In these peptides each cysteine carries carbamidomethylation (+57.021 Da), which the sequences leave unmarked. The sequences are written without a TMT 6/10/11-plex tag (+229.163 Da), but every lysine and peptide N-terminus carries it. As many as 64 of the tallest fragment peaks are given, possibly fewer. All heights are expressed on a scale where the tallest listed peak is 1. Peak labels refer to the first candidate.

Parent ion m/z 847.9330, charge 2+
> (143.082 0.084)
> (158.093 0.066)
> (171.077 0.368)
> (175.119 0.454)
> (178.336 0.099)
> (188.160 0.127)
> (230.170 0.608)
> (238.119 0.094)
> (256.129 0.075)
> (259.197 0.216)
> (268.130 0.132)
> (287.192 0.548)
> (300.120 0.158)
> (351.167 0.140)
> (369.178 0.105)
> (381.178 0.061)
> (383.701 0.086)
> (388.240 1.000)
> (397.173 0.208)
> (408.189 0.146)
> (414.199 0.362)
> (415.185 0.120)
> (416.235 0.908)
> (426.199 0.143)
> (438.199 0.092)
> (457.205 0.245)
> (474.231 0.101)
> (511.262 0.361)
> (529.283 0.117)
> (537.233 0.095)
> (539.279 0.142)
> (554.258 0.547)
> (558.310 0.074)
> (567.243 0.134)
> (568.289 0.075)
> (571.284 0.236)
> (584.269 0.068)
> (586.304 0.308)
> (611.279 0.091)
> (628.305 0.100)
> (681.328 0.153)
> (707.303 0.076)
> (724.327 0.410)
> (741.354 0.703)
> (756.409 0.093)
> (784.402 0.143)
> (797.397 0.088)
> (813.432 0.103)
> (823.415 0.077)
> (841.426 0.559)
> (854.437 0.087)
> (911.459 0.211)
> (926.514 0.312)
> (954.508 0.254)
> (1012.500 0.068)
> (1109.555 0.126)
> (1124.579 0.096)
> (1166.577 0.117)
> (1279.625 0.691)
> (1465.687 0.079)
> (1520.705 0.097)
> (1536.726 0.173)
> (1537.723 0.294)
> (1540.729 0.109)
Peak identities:
175.119  y1 +R
474.231  y4 +P[Oxidation]GE
571.284  y5 +P
628.305  y6 +G
741.354  y7 +P[Oxidation]
854.437  y8 +L
911.459  y9 +G
1012.500  y10 +T
1109.555  y11 +P
1166.577  y12 +G
1279.625  y13 +P[Oxidation]
287.192  b1 +G
416.235  b2 +E
529.283  b3 +P[Oxidation]
586.304  b4 +G
784.402  b6 +PT
841.426  b7 +G
954.508  b8 +L
1124.579  b10 +P[Oxidation]G
158.093  y1-NH3
457.205  y4-NH3
554.258  y5-NH3
611.279  y6-NH3
724.327  y7-NH3
568.289  b4-H2O
823.415  b7-H2O
259.197  a1
388.240  a2
558.310  a4
756.409  a6
813.432  a7
926.514  a8
143.082  internal P[Oxidation]G-CO
171.077  internal P[Oxidation]G
238.119  internal GPT-H2O
256.129  internal GPT
268.130  internal P[Oxidation]GP
300.120  internal EP[Oxidation]G
369.178  internal P[Oxidation]GPT
381.178  internal P[Oxidation]GPP[Oxidation]
397.173  internal EP[Oxidation]GP
426.199  internal P[Oxidation]GPTG
438.199  internal P[Oxidation]GPP[Oxidation]G
539.279  internal P[Oxidation]GPTGL
567.243  internal P[Oxidation]GPP[Oxidation]GE
230.170  tag ion
What it could be:
#1 GEP[Oxidation]GPTGLP[Oxidation]GPP[Oxidation]GER (prob. 75%)

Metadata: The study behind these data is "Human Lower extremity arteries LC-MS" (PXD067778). The sample was obtained from Homo sapiens. Lower extremity artery tissue from amputations; proteins digested and TMT6-labelled, pooled, analysed by LC-MS/MS on a TripleTOF 5600 with a 95 min gradient, two repeat injections. Experimental condition: material: lower extremity artery. Proteolysis was carried out with trypsin. The mass spectrometer used was TripleTOF 5600, with HCD as the fragmentation method.